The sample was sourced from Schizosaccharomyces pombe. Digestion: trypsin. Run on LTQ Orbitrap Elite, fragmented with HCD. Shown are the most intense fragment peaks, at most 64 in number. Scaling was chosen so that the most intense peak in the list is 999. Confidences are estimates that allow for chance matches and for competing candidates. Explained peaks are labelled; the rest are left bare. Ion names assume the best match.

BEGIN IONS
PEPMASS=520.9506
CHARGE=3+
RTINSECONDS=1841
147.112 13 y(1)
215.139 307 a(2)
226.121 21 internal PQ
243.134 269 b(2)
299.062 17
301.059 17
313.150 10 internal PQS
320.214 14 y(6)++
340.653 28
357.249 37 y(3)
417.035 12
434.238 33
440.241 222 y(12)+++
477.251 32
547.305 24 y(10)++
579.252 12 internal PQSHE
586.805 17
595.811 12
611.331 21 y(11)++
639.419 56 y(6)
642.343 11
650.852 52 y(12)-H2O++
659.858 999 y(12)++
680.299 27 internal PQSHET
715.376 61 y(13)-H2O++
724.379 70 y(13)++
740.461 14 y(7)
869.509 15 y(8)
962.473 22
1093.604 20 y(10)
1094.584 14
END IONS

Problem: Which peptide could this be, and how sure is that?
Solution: IEPQSHETPGKPLK
Estimated confidence: very high, 99%